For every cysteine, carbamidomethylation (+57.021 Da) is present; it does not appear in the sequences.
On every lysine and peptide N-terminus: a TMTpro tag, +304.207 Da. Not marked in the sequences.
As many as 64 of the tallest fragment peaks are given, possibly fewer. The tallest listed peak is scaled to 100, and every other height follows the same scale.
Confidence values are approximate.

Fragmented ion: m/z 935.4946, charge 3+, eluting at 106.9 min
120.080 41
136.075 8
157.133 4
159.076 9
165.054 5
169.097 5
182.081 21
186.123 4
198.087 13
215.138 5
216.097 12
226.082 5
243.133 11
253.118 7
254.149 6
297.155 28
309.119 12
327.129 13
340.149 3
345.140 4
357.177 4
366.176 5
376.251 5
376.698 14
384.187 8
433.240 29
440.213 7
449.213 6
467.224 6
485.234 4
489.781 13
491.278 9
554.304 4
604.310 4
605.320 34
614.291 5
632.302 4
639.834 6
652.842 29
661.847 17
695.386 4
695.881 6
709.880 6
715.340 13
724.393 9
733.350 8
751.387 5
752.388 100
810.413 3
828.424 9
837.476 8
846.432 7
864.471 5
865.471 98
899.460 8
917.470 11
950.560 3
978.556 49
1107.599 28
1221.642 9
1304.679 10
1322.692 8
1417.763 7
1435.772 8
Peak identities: 120.08 [immonium F]; 136.08 [immonium Y]; 159.08 [int SA]; 169.10 [int PA]; 182.08 [y1]; 198.09 [int NT-H2O]; 215.14 [int TL]; 216.10 [int NT]; 243.13 [int LE]; 253.12 [y2]; 297.16 [int PAQ]; 327.13 [int ENT-H2O]; 340.15 [y3]; 345.14 [int ENT]; 357.18 [int LEN]; 376.25 [b1]; 384.19 [int PAQS]; 485.23 [int PAQST]; 491.28 [b2]; 605.32 [b3]; 632.30 [int PAQSTF]; 724.39 [a4]; 752.39 [b4]; 810.41 [y22 3+]; 837.48 [a5]; 865.47 [b5]; 950.56 [a6]; 978.56 [b6]; 1107.60 [b7]; 1221.64 [b8]; 1304.68 [b9-H2O]; 1322.69 [b9]; 1417.76 [b10-H2O]; 1435.77 [b10]
Best hit: ADNFLLENTLPAQSTFTLAISAY
Est. probability: 99%
Lower-ranked matches: none in contention
Modifications: only the fixed ones | Monoisotopic mass: 2803.4605 Da | Error: +0.5 ppm | Backbone bonds with an ion: 13 of 22 | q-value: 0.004 | Source protein: Complement C5 (C5, P01031) | Taxon: Homo sapiens | Measured neutral mass: 2803.462 Da | Order not fixed by the main ion series: P11-I20

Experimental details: The sample under study is from Homo sapiens. Protease: trypsin. The spectra come from Orbitrap Exploris 480, and fragmentation was by HCD.